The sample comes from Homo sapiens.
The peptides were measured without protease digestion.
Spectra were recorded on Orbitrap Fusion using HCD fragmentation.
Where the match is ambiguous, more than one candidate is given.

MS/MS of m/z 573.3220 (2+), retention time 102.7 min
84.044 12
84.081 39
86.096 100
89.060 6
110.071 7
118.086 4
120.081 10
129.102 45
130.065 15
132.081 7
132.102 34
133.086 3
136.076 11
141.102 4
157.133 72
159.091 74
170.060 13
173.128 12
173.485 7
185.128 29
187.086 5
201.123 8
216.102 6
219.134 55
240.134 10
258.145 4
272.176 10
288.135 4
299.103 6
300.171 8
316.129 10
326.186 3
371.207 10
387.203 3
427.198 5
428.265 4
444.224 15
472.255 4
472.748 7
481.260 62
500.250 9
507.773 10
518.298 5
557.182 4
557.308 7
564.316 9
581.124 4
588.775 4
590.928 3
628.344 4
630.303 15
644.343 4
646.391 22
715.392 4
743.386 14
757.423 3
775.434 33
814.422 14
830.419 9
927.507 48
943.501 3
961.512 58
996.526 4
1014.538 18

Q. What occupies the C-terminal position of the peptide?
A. Residue: leucine or isoleucine (L/I).

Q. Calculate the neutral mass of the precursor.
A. The calculation (m/z − 1.00728) × 2 returns 1144.629 Da.

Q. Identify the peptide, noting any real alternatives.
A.
1. ALWEKWLSL - confident, 99%

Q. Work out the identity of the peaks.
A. [(84.044, "immonium E-H2O"), (84.081, "immonium K-NH3"), (86.096, "immonium L/I"), (132.102, "y1"), (157.133, "a2"), (159.091, "immonium W"), (185.128, "b2"), (201.123, "y2-H2O"), (219.134, "y2"), (240.134, "internal EK-H2O"), (258.145, "internal EK"), (272.176, "internal LW-CO"), (288.135, "internal WE-CO"), (300.171, "internal LW"), (316.129, "internal WE"), (371.207, "b3"), (387.203, "internal WLS"), (428.265, "internal KWL"), (444.224, "internal WEK"), (472.255, "y7-H2O(2+)"), (472.748, "y7-NH3(2+)"), (481.260, "y7(2+)"), (500.250, "b4"), (507.773, "b8(2+)"), (518.298, "y4"), (557.308, "internal LWEK"), (564.316, "p-H2O(2+)"), (628.344, "b5"), (630.303, "internal WEKW"), (646.391, "y5"), (757.423, "y6-H2O"), (775.434, "y6"), (814.422, "b6"), (927.507, "b7"), (943.501, "y7-H2O"), (961.512, "y7"), (996.526, "b8-H2O"), (1014.538, "b8")]

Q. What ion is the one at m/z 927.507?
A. Ion: b7. m/z: 927.507. Corresponds to the first 7 residues (ALWEKWL), charge 1+.

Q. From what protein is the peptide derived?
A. Nesprin-2 (SYNE2, Q8WXH0), residues 3445 to 3453.

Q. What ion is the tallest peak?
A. m/z 86.096, ion immonium L/I, the immonium ion of leucine or isoleucine.

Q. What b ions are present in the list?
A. b2, b3, b4, b5, b6, b7 and b8.